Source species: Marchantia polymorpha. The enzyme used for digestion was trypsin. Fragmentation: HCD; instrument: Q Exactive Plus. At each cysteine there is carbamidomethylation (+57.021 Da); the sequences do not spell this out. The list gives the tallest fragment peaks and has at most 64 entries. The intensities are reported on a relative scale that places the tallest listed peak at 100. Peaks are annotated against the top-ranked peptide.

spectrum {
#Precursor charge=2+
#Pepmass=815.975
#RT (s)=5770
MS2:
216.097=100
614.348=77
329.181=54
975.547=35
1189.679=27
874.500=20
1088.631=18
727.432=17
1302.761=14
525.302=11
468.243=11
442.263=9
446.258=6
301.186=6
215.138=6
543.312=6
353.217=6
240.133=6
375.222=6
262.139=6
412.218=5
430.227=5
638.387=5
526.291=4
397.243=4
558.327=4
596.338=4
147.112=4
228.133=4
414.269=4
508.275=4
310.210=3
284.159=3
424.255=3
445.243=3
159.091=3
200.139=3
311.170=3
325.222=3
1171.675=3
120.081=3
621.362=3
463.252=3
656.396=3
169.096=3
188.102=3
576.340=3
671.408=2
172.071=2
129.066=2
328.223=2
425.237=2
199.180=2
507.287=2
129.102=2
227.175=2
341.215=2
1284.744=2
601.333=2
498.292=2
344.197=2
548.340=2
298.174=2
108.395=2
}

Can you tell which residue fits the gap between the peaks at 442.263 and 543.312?
The step is 101.049; threonine (T) has residue mass 101.048 and matches it.

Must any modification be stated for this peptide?
No reportable modification.

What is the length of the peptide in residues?
Residues: 15.

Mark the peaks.
147.112 [y1+ +K], 262.139 [y2+ +D], 375.222 [y3+ +L], 446.258 [y4+ +A], 614.348 [y6+ +PA], 727.432 [y7+ +I], 874.500 [y8+ +F], 975.547 [y9+ +T], 1088.631 [y10+ +L], 1189.679 [y11+ +T], 1302.761 [y12+ +L], 216.097 [b2+ +TN], 329.181 [b3+ +I], 442.263 [b4+ +L], 543.312 [b5+ +T], 656.396 [b6+ +L], 129.102 [y1-H2O+], 596.338 [y6-H2O+], 1171.675 [y11-H2O+], 1284.744 [y12-H2O+], 311.170 [b3-H2O+], 424.255 [b4-H2O+], 425.237 [b4-NH3+], 525.302 [b5-H2O+], 638.387 [b6-H2O+], 188.102 [a2+], 301.186 [a3+], 414.269 [a4+], 169.096 [int. PA], 199.180 [int. IL-CO], 200.139 [int. NI-CO], 215.138 [int. LT], 227.175 [int. IL], 228.133 [int. NI], 240.133 [int. PAA], 310.210 [int. ILT-H2O], 328.223 [int. ILT], 341.215 [int. NIL], 353.217 [int. IPAA], 463.252 [int. TLTF], 468.243 [int. PAALD], 120.081 [immonium F]

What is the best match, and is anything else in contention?
TNILTLTFIPAALDK
Match confidence: very high
Next best: none